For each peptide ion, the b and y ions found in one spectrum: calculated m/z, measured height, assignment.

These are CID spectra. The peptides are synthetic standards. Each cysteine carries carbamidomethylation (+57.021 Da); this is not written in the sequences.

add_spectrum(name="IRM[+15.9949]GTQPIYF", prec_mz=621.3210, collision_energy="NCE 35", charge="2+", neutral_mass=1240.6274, ions={270.192: (10, "b2+"), 329.150: (250, "y2+"), 400.708: (20, "b7++"), 457.250: (70, "b8++"), 474.249: (10, "b4+"), 539.286: (999, "y4+"), 575.297: (20, "b5+"), 667.345: (10, "y5+"), 703.356: (280, "b6+"), 913.492: (370, "b8+"), 972.450: (20, "y8+"), 1076.556: (20, "b9+")})

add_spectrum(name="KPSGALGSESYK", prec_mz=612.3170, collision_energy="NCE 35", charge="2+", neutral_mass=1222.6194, ions={226.155: (240, "b2+"), 277.668: (50, "b6++"), 310.176: (60, "y2+"), 313.187: (60, "b3+"), 370.208: (20, "b4+"), 397.208: (280, "y3+"), 441.246: (80, "b5+"), 457.733: (10, "b10++"), 499.743: (20, "y10++"), 526.251: (40, "y4+"), 539.264: (130, "b11++"), 548.269: (989, "y11++"), 554.330: (170, "b6+"), 670.304: (350, "y6+"), 698.383: (40, "b8+"), 783.388: (230, "y7+"), 827.426: (280, "b9+"), 854.425: (90, "y8+"), 911.447: (360, "y9+"), 914.458: (190, "b10+"), 998.479: (749, "y10+"), 1077.521: (380, "b11+"), 1095.532: (999, "y11+")})

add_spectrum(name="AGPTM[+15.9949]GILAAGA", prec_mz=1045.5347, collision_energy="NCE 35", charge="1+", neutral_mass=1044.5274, ions={327.166: (10, "b4+"), 572.340: (10, "y7+"), 644.307: (170, "b7+"), 719.376: (30, "y8+"), 757.391: (260, "b8+"), 820.423: (20, "y9+"), 828.428: (519, "b9+"), 899.466: (999, "b10+"), 917.476: (190, "y10+"), 956.487: (280, "b11+"), 974.498: (40, "y11+")})

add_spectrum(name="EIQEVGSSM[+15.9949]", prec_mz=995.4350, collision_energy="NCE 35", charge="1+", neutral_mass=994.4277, ions={340.117: (90, "y3+"), 371.193: (80, "b3+"), 397.139: (200, "y4+"), 496.207: (679, "y5+"), 500.235: (270, "b4+"), 599.304: (999, "b5+"), 625.250: (270, "y6+"), 656.325: (519, "b6+"), 743.357: (689, "b7+"), 753.308: (450, "y7+"), 830.389: (709, "b8+"), 866.392: (20, "y8+")})

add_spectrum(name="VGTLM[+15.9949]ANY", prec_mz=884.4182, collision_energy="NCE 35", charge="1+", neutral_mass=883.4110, ions={296.124: (44, "y2+"), 367.161: (22, "y3+"), 371.229: (22, "b4+"), 514.197: (406, "y4+"), 518.264: (340, "b5+"), 589.301: (461, "b6+"), 627.281: (154, "y5+"), 703.344: (999, "b7+"), 728.328: (143, "y6+"), 785.350: (373, "y7+")})

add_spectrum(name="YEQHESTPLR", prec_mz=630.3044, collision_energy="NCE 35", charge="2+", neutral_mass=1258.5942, ions={288.203: (12, "y2+"), 293.113: (120, "b2+"), 385.256: (421, "y3+"), 420.222: (241, "y7++"), 421.172: (108, "b3+"), 484.251: (205, "y8++"), 486.303: (253, "y4+"), 543.249: (12, "b9++"), 548.773: (132, "y9++"), 558.231: (205, "b4+"), 573.336: (806, "y5+"), 687.273: (421, "b5+"), 702.378: (903, "y6+"), 774.305: (120, "b6+"), 839.437: (999, "y7+"), 875.353: (180, "b7+"), 967.496: (265, "y8+"), 1085.490: (96, "b9+")})

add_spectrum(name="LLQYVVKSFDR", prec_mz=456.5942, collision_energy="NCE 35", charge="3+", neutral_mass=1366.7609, ions={175.119: (20, "y1+"), 227.175: (80, "b2+"), 326.674: (20, "y5++"), 355.234: (20, "b3+"), 376.208: (20, "y6++"), 425.743: (20, "y7++"), 437.214: (10, "y3+"), 507.274: (90, "y8++"), 524.246: (30, "y4+"), 571.304: (999, "y9++"), 627.846: (230, "y10++")})

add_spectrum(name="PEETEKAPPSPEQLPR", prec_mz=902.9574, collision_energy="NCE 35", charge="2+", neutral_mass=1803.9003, ions={356.145: (30, "b3+"), 457.193: (30, "b4+"), 490.240: (20, "b9++"), 510.777: (10, "y9++"), 513.314: (20, "y4+"), 586.235: (60, "b5+"), 674.865: (100, "y12++"), 714.330: (100, "b6+"), 725.388: (20, "y13++"), 739.410: (60, "y6+"), 767.375: (300, "b14++"), 785.368: (380, "b7+"), 789.910: (50, "y14++"), 826.442: (30, "y7+"), 882.420: (30, "b8+"), 923.495: (50, "y8+"), 1020.547: (999, "y9+"), 1066.505: (20, "b10+"), 1091.584: (220, "y10+"), 1219.679: (60, "y11+"), 1292.600: (10, "b12+"), 1449.770: (20, "y13+"), 1533.743: (10, "b14+")})

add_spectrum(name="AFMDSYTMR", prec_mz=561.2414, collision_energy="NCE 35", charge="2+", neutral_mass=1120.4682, ions={175.119: (10, "y1+"), 219.113: (160, "b2+"), 306.159: (30, "y2+"), 350.153: (80, "b3+"), 407.207: (90, "y3+"), 452.189: (150, "y7++"), 465.180: (70, "b4+"), 525.723: (100, "y8++"), 552.212: (999, "b5+"), 570.270: (70, "y4+"), 657.302: (130, "y5+"), 715.276: (50, "b6+"), 772.329: (350, "y6+"), 816.323: (20, "b7+"), 903.370: (589, "y7+"), 947.364: (30, "b8+")})

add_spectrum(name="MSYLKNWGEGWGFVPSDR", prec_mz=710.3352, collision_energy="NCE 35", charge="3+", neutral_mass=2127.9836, ions={287.153: (10, "y5++"), 382.143: (40, "b3+"), 474.231: (999, "y4+"), 482.238: (60, "y8++"), 490.737: (10, "b8++"), 495.227: (70, "b4+"), 510.749: (40, "y9++"), 555.258: (30, "b9++"), 573.299: (380, "y5+"), 575.270: (90, "y10++"), 583.769: (30, "b10++"), 603.781: (70, "y11++"), 623.322: (60, "b5+"), 676.808: (500, "b11++"), 696.820: (130, "y12++"), 720.367: (260, "y6+"), 737.365: (30, "b6+"), 753.842: (50, "y13++"), 777.389: (819, "y7+"), 778.853: (480, "b13++"), 817.889: (70, "y14++"), 828.387: (539, "b14++"), 874.431: (60, "y15++"), 876.914: (20, "b15++"), 923.444: (50, "b7+"), 955.963: (130, "y16++"), 963.468: (50, "y8+"), 980.466: (50, "b8+"), 999.479: (60, "y17++"), 1020.490: (50, "y9+"), 1109.508: (80, "b9+"), 1149.532: (20, "y10+"), 1166.530: (70, "b10+"), 1352.609: (10, "b11+")})

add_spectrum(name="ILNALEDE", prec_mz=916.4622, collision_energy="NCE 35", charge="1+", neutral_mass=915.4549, ions={341.218: (30, "b3+"), 392.130: (10, "y3+"), 412.255: (200, "b4+"), 505.214: (30, "y4+"), 525.340: (230, "b5+"), 576.251: (50, "y5+"), 654.382: (400, "b6+"), 690.294: (120, "y6+"), 769.409: (999, "b7+"), 803.378: (40, "y7+")})

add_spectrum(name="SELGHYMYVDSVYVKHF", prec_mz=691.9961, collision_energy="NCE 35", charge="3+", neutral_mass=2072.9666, ions={217.082: (77, "b2+"), 303.145: (449, "y2+"), 330.166: (26, "b3+"), 347.190: (179, "y5++"), 387.187: (13, "b4+"), 396.724: (77, "y6++"), 409.679: (26, "b7++"), 431.240: (167, "y3+"), 440.240: (243, "y7++"), 491.210: (128, "b8++"), 497.753: (218, "y8++"), 524.246: (128, "b5+"), 530.309: (295, "y4+"), 540.745: (103, "b9++"), 547.287: (90, "y9++"), 598.258: (192, "b10++"), 628.819: (128, "y10++"), 641.774: (346, "b11++"), 693.372: (51, "y5+"), 694.339: (38, "y11++"), 772.840: (77, "b13++"), 775.871: (449, "y12++"), 792.440: (218, "y6+"), 818.350: (282, "b7+"), 822.374: (26, "b14++"), 844.401: (423, "y13++"), 872.911: (999, "y14++"), 879.472: (282, "y7+"), 886.422: (38, "b15++"), 929.453: (948, "y15++"), 954.951: (128, "b16++"), 981.413: (449, "b8+"), 993.975: (38, "y16++"), 994.499: (397, "y8+"), 1080.482: (231, "b9+"), 1093.568: (77, "y9+"), 1195.509: (243, "b10+"), 1256.631: (38, "y10+"), 1282.541: (115, "b11+"), 1381.609: (64, "b12+"), 1387.672: (26, "y11+"), 1544.673: (26, "b13+")})

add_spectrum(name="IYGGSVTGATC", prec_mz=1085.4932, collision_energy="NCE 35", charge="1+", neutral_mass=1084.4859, ions={509.202: (659, "y5+"), 577.298: (182, "b6+"), 608.271: (227, "y6+"), 678.346: (204, "b7+"), 695.303: (68, "y7+"), 735.367: (114, "b8+"), 752.324: (114, "y8+"), 806.404: (999, "b9+"), 809.346: (931, "y9+"), 907.452: (795, "b10+"), 972.409: (159, "y10+")})

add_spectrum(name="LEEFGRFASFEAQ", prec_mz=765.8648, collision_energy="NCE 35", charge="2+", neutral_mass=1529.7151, ions={218.114: (50, "y2+"), 243.134: (30, "b2+"), 347.156: (160, "y3+"), 372.177: (50, "b3+"), 475.740: (10, "b8++"), 494.225: (220, "y4+"), 519.245: (40, "b4+"), 576.266: (10, "b5+"), 580.280: (10, "y10++"), 581.257: (400, "y5+"), 592.790: (40, "b10++"), 644.801: (140, "y11++"), 652.294: (90, "y6+"), 657.312: (310, "b11++"), 692.830: (729, "b12++"), 709.323: (30, "y12++"), 732.367: (150, "b6+"), 799.362: (100, "y7+"), 879.436: (170, "b7+"), 950.473: (999, "b8+"), 955.463: (40, "y8+"), 1012.485: (190, "y9+"), 1037.505: (539, "b9+"), 1159.553: (170, "y10+"), 1184.573: (929, "b10+"), 1288.596: (100, "y11+"), 1313.616: (789, "b11+"), 1384.653: (819, "b12+")})